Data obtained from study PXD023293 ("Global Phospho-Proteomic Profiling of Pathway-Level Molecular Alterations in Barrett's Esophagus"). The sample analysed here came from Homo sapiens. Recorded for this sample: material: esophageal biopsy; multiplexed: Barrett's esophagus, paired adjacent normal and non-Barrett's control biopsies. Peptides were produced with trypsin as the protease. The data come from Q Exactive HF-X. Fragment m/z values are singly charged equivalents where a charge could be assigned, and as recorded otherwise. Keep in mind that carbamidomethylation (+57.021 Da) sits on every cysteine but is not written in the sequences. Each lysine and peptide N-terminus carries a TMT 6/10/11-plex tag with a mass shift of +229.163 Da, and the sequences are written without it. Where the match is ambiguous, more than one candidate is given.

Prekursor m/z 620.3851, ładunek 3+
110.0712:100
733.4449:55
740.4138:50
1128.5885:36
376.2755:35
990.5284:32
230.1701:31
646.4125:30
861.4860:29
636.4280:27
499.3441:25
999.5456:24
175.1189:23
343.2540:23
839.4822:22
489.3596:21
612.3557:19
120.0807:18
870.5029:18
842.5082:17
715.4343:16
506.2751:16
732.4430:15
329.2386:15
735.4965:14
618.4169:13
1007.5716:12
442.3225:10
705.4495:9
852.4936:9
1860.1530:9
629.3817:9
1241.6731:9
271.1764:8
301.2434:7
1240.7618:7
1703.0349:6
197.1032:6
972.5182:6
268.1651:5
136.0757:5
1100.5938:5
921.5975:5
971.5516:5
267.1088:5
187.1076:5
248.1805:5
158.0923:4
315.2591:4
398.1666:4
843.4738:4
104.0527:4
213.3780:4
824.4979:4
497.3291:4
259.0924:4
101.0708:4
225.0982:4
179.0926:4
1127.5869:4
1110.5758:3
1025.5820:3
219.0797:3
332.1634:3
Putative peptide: IPGDQVVSVVFIK, near certain, 99%
Formula: C82[13C]8H149N17[15N]2O22
Theoretical neutral mass: 1858.1334 Da
Error: +0.1 ppm
Intensity explained: 33%
Backbone bonds with an ion: 11 of 12
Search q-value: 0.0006
Taxon: Homo sapiens
Measured neutral mass: 1858.133 Da
Fragment assignments:
- y_1 +K, 376.2755
- y_2 +I, 489.3596
- y_3 +F, 636.4280
- y_4 +V, 735.4965
- y_6 +SV, 921.5975
- b_1 +I, 343.2540
- b_3 +PG, 497.3291
- b_4 +D, 612.3557
- b_5 +Q, 740.4138
- b_6 +V, 839.4822
- b_8 +VS, 1025.5820
- y_3-H2O, 618.4169
- b_8-H2O, 1007.5716
- a_1, 315.2591
- internal PGDQ, 398.1666
- immonium Q, 101.0708
- immonium F, 120.0807
- cleaved tag, 230.1701